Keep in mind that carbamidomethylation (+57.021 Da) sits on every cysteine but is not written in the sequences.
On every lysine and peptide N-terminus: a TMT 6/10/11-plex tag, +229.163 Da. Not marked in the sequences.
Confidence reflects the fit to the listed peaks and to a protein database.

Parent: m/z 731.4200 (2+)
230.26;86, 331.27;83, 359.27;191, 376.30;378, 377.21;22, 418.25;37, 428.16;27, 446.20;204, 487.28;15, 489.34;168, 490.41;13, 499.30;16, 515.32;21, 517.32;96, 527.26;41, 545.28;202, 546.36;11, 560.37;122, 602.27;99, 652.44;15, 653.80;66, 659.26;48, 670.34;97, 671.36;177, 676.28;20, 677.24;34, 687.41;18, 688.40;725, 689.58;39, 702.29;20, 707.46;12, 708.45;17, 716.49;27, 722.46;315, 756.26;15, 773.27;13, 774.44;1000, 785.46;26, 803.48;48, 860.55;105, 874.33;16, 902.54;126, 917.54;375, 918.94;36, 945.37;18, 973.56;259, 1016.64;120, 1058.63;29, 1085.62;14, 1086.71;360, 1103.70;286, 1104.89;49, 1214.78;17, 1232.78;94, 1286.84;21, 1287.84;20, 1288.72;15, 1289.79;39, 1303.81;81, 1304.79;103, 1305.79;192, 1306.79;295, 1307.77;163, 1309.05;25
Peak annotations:
376.30,y1 +K
489.34,y2 +I
560.37,y3 +A
688.40,y4 +Q
803.48,y5 +D
860.55,y6 +G
917.54,y7 +G
1016.64,y8 +V
1103.70,y9 +S
359.27,b1 +E
446.20,b2 +S
545.28,b3 +V
602.27,b4 +G
659.26,b5 +G
774.44,b6 +D
902.54,b7 +Q
973.56,b8 +A
1086.71,b9 +I
785.46,y5-H2O
1085.62,y9-H2O
428.16,b2-H2O
527.26,b3-H2O
331.27,a1
418.25,a2
517.32,a3
1058.63,a9
722.46,precursor-H2O 2+
377.21,y1 isotope
490.41,y2 isotope
546.36,b3 isotope
689.58,y4 isotope
1104.89,y9 isotope
Peptide call: ESVGGDQAIK
How sure: high, 99%
Mods: only the fixed ones
Error: +1.0 ppm
Explained intensity: 76%
Bond coverage: 9 of 9
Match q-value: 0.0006
From protein: Hercynylcysteine sulfoxide lyase (PAPYR_1008, A0ABQ8UU57)
Residues: 316-325
Taxon: Paratrimastix pyriformis
Observed mass: 1460.825 Da
Order not shown by the fragments: none

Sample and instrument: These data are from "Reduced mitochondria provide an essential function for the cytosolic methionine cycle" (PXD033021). The material is from Paratrimastix pyriformis. Recorded for this sample: material: cells; tmt channels: differential centrifugation subcellular fractions (LOPIT). Digestion: trypsin. Precursors were fragmented using CID; instrument: Orbitrap Fusion. Low-resolution MS/MS; allow 0.5 m/z on fragment masses.